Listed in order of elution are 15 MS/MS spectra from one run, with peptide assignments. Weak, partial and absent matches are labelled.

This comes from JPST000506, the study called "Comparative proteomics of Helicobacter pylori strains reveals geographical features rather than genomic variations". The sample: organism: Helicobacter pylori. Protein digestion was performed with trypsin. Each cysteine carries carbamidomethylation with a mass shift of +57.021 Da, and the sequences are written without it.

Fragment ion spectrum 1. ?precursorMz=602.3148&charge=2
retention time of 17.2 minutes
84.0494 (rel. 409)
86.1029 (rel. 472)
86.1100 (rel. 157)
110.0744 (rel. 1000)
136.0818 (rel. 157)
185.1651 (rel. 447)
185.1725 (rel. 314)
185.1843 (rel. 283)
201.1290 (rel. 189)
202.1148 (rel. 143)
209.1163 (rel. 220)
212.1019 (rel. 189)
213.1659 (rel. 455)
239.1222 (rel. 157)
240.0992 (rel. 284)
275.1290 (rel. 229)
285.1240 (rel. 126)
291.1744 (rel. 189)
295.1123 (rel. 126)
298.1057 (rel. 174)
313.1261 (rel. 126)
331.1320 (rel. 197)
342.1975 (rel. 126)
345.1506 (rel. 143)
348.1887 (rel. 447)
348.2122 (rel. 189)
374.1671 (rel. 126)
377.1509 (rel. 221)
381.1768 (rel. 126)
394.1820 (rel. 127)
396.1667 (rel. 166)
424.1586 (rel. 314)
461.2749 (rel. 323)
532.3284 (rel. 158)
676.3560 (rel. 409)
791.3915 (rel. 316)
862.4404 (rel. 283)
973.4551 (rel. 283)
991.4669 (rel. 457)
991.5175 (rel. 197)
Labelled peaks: 185.17 a2, 342.20 b3, 348.19 y4, 461.27 y5, 676.36 y8, 791.39 y9, 862.44 y10, 973.46 y11-H2O, 991.47 y11
Peptide candidates: {"IVEADSGAIGGSK": "secure, 99%"}
Modified residues: none

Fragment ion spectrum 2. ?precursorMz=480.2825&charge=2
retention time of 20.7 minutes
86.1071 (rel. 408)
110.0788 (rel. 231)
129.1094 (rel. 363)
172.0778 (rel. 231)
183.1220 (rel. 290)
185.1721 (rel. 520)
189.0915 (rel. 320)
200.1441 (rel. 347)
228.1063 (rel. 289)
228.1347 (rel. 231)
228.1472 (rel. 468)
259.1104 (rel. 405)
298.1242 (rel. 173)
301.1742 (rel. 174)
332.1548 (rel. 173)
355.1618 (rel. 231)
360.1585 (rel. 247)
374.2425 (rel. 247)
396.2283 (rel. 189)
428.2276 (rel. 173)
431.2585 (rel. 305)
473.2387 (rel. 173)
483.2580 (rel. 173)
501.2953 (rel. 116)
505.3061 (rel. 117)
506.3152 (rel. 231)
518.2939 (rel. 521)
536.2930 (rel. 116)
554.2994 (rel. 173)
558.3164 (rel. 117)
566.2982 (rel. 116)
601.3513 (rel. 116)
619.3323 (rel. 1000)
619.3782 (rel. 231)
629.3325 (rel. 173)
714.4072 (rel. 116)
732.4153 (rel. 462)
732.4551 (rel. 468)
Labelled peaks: 228.13 b3, 301.17 y6-H2O 2+, 374.24 y3, 431.26 y4, 518.29 y5, 619.33 y6, 714.41 y7-H2O, 732.42 y7
Peptide candidates: {"GAVITSGNIK": "secure, 99%"}
Modified residues: none

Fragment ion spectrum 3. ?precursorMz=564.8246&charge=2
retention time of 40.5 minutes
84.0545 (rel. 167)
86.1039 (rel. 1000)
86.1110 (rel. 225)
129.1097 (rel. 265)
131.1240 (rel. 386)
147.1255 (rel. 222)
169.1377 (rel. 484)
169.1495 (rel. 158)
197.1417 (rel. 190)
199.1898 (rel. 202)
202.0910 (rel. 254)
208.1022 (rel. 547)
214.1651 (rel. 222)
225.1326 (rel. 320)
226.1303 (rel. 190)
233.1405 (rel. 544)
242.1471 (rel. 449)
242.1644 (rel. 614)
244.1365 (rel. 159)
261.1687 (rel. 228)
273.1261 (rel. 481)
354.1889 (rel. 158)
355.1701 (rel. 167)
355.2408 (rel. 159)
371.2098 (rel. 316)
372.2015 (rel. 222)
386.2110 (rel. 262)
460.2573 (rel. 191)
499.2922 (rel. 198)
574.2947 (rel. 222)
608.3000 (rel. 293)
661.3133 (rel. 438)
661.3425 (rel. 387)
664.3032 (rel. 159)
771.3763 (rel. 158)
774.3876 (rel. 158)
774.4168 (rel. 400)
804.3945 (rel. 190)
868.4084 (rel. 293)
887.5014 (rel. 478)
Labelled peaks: 242.15 b2, 355.24 b3, 371.21 y3-H2O, 460.26 y4, 574.29 y5, 661.31 y6, 774.42 y7, 887.50 y8
Peptide candidates: {"IQIISNAQNK": "secure, 99%"}
Modified residues: none

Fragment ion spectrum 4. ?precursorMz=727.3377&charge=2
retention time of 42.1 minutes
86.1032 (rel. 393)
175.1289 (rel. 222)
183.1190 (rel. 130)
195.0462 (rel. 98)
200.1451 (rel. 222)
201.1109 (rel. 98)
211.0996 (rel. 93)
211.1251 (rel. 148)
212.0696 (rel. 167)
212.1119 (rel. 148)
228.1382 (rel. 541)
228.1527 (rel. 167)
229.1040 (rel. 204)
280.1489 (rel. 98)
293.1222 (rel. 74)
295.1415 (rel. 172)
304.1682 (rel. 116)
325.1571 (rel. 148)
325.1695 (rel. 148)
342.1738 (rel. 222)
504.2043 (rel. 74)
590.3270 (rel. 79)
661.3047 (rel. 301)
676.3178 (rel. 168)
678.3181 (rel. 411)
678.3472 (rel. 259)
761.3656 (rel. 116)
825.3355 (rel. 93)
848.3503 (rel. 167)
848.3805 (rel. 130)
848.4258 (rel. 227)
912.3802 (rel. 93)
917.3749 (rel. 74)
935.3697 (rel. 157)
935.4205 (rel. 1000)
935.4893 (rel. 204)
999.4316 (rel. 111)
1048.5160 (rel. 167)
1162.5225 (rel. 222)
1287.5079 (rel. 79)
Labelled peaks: 228.14 b2, 325.16 b3-NH3, 342.17 b3, 504.20 internal-PNYE, 661.30 y5-NH3, 678.32 y5, 912.38 y7, 935.42 y8-CH4SO, 999.43 y8
Peptide candidates: {"INNLSSM(ox)PNYER": "probable, 90%"}
Modified residues: oxidation on M7

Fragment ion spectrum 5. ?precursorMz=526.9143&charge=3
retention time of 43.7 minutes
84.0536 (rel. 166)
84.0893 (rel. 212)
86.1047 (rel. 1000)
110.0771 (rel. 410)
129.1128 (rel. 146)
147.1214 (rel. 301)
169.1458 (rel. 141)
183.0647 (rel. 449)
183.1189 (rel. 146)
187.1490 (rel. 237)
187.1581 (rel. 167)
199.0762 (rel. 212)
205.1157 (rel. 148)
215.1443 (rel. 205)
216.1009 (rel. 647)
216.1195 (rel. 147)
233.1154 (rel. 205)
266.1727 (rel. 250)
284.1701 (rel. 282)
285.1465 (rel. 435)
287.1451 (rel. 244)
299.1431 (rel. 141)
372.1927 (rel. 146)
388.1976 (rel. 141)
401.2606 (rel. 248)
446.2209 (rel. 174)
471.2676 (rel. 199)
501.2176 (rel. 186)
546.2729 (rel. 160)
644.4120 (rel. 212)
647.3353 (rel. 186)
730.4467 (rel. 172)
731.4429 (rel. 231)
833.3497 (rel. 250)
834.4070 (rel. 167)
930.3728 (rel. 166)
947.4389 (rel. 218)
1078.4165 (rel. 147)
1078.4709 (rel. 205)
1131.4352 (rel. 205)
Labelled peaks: 187.15 a2, 215.14 b2, 216.12 y3 2+, 284.17 y2, 546.27 y4, 947.44 y8, 1078.47 y9
Peptide candidates: {"ITSQAMNGETDFHK": "probable, 90%"}
Modified residues: none

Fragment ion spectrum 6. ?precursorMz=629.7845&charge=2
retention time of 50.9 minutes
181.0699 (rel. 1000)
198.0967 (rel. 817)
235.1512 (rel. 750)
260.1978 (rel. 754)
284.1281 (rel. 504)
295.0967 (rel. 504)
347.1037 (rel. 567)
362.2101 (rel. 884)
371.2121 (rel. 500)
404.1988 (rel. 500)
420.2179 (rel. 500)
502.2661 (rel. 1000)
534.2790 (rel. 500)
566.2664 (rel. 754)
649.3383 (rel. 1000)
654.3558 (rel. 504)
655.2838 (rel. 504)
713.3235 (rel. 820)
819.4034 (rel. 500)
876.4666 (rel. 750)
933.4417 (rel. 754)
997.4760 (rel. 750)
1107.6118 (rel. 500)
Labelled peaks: 362.21 y4, 566.27 y6, 713.32 y7, 997.48 y11
Peptide candidates: {"NM(ox)GGGIFGM(ox)GSAK": "probable, 90%"}
Modified residues: oxidation on M2 and oxidation on M9

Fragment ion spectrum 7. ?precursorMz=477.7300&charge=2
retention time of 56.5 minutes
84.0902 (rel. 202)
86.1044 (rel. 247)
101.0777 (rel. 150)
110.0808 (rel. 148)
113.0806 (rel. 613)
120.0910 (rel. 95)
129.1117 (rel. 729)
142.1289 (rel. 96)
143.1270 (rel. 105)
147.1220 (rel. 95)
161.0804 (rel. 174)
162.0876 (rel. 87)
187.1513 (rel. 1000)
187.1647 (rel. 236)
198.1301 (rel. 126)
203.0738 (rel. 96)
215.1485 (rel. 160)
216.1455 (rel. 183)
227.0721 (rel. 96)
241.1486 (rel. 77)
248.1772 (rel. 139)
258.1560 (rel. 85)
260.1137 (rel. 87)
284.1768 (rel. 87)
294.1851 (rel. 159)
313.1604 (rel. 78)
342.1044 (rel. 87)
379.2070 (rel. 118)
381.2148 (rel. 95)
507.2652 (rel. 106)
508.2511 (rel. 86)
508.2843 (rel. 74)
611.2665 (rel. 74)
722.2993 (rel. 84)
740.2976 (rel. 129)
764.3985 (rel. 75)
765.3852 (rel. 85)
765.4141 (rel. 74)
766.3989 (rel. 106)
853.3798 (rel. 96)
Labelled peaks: 294.19 y2, 381.21 y3, 611.27 y5, 722.30 y6-H2O, 740.30 y6, 853.38 y7
Peptide candidates: {"TLEDDSKF": "probable, 90%"}
Modified residues: none

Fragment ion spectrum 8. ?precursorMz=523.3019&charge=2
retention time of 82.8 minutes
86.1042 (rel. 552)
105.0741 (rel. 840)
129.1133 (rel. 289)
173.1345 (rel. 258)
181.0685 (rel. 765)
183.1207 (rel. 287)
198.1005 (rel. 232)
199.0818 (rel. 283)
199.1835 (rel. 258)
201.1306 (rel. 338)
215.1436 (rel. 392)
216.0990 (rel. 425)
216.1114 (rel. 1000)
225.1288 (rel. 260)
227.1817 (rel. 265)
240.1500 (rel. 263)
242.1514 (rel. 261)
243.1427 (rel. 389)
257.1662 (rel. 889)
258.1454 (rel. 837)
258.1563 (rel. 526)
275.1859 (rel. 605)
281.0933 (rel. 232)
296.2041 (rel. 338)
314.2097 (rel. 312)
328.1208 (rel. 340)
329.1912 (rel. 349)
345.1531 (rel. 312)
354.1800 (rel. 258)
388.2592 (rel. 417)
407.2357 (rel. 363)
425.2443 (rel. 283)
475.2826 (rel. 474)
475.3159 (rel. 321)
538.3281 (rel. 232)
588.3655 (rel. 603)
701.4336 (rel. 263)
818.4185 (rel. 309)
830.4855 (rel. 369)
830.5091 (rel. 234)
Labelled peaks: 216.10 b2, 258.15 y2-NH3, 314.21 internal-ILS, 328.12 b3-NH3, 388.26 y3, 407.24 y7-NH3 2+, 475.28 y4, 588.37 y5, 830.51 y7
Peptide candidates: {"SQEILSIQK": "uncertain, 50%", "SQELLSIQK": "uncertain, 50%"}

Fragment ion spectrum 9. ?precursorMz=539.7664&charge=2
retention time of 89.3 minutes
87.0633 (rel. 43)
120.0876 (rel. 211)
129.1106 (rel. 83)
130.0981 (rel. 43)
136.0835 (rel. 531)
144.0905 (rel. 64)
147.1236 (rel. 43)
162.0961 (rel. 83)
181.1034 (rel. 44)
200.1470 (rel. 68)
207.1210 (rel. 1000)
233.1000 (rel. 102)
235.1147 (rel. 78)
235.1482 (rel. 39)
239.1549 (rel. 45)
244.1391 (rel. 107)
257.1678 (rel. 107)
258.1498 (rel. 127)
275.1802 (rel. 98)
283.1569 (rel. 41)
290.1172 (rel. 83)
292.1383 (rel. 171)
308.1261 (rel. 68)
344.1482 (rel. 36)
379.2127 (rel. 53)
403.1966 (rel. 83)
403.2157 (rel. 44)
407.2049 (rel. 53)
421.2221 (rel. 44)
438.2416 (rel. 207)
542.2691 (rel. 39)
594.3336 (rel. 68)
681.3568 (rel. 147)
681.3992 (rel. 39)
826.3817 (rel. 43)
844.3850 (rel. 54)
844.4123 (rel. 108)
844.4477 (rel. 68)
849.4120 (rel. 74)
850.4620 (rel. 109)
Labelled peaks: 258.15 y2-NH3, 438.24 y3, 594.33 y5, 681.36 y6, 844.41 y7
Peptide candidates: {"SFYSGVYQK": "probable, 90%"}
Modified residues: none

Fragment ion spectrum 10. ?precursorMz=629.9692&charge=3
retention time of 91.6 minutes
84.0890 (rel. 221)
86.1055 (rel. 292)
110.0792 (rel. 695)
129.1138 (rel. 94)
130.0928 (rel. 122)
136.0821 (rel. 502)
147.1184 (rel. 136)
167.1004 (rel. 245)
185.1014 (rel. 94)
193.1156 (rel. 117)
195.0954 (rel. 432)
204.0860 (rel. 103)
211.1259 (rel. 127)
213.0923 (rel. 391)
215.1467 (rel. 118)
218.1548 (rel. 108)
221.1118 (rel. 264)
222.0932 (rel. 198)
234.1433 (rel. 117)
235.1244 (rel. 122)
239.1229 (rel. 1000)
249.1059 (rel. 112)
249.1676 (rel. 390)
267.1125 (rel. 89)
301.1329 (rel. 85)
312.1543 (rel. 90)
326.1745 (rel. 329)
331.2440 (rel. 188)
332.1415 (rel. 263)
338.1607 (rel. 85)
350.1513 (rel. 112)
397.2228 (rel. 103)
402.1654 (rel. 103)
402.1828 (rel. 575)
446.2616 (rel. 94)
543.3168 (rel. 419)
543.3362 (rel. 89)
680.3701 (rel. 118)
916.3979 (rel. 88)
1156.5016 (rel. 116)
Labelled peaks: 402.18 b3, 446.26 y4, 543.32 y5, 680.37 y6, 916.40 b8
Peptide candidates: {"THYIDTANYEHPDLAK": "probable, 90%"}
Modified residues: none

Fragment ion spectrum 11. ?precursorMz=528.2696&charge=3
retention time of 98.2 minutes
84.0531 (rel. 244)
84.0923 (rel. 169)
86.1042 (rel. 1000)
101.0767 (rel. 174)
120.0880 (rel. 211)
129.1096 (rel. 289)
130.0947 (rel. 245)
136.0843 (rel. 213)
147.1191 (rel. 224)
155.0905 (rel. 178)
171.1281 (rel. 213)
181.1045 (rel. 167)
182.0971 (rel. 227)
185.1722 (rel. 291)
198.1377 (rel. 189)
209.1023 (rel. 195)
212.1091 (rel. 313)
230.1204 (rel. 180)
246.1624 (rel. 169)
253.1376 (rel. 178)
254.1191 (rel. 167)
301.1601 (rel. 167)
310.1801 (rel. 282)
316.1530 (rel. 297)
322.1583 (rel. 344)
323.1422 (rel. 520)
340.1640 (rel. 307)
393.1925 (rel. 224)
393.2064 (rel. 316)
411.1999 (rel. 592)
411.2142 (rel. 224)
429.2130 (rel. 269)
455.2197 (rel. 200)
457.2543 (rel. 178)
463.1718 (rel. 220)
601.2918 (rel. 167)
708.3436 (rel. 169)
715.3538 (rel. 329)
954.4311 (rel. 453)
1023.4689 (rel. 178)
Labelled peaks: 310.18 y2, 340.16 b4-H2O, 411.20 b5-H2O, 429.21 b5, 601.29 y5, 715.35 y6
Peptide candidates: {"QAASAIPTQNGSFYK": "probable, 90%"}
Modified residues: none

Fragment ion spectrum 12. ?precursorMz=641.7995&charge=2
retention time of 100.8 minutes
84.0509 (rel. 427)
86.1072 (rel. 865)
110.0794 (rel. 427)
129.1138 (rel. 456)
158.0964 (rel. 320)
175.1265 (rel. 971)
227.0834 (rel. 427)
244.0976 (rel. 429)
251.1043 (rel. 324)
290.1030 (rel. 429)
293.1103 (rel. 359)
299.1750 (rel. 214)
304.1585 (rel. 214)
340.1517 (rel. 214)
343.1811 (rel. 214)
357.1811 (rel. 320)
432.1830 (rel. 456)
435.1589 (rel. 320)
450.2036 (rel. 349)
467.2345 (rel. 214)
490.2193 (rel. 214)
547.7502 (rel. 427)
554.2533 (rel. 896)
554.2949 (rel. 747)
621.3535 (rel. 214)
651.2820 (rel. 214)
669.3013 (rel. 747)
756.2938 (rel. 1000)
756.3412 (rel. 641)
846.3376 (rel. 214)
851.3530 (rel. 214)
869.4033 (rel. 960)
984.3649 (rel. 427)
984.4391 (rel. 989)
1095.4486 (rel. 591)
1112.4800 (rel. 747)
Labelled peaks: 129.11 imm(R), 299.18 b3, 304.16 y2, 450.20 y3-NH3, 547.75 y9-H2O 2+, 554.25 y4, 651.28 y5-H2O, 869.40 y7, 984.44 y8, 1095.45 y9-NH3, 1112.48 y9
Peptide candidates: {"GIQDLSDSYER": "secure, 99%"}
Modified residues: none

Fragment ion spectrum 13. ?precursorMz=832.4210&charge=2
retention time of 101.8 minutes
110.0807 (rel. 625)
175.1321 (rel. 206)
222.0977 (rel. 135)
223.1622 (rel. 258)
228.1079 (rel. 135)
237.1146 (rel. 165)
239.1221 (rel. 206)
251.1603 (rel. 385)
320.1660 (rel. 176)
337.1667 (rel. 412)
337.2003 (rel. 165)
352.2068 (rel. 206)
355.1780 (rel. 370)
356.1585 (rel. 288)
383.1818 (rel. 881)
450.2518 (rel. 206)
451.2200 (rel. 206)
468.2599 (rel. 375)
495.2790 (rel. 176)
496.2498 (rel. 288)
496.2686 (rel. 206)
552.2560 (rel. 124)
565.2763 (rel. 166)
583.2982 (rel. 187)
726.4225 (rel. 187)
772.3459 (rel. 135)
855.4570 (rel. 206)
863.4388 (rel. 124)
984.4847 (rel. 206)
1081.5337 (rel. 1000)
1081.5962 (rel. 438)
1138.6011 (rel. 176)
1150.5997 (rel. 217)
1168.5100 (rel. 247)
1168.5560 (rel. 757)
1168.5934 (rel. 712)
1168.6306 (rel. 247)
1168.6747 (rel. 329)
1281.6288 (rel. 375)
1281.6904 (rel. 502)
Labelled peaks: 496.25 b5, 565.28 b6-H2O, 726.42 y6, 1168.59 y10
Peptide candidates: {"SGTHLSPEEITHSIR": "probable, 90%"}
Modified residues: none

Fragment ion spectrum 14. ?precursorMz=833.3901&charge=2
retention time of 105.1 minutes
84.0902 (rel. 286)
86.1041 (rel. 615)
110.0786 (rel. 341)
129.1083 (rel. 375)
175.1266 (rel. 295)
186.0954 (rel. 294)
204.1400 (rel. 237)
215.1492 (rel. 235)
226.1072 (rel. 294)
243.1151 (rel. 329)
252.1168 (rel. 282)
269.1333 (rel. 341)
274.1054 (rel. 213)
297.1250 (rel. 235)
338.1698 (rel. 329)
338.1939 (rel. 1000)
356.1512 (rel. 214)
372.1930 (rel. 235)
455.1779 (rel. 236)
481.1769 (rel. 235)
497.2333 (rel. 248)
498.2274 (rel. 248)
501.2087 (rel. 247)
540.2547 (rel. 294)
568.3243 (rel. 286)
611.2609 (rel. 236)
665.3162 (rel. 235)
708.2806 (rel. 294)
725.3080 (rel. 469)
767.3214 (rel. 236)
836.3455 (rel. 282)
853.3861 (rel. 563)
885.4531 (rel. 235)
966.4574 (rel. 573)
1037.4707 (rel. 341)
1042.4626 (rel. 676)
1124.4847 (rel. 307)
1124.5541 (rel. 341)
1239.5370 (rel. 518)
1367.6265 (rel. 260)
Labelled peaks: 274.11 internal-ADS, 708.28 y6-NH3, 725.31 y6, 836.35 y7-NH3, 853.39 y7, 966.46 y8, 1124.55 y10, 1239.54 y11, 1367.63 y13
Peptide candidates: {"IANGADSALQNASDYR": "probable, 90%"}
Modified residues: none

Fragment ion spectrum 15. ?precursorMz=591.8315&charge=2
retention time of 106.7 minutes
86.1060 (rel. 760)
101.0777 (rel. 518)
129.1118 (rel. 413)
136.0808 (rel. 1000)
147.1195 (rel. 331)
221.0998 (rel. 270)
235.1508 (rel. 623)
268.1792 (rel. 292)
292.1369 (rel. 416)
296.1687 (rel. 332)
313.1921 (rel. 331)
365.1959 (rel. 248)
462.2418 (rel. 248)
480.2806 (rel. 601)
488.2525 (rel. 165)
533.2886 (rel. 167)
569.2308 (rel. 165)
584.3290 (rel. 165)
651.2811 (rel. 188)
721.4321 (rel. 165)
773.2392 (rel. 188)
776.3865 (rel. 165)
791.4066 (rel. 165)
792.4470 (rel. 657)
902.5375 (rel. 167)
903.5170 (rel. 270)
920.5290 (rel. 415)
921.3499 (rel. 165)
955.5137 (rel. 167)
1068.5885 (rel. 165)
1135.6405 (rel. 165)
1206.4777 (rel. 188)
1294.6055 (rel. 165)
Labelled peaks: 235.15 a2, 296.17 y5-NH3 2+, 462.24 b4, 480.28 y4, 721.43 y6, 792.45 y7, 903.52 y8-NH3, 920.53 y8
Peptide candidates: {"VYQAIQYGIK": "probable, 90%"}
Modified residues: none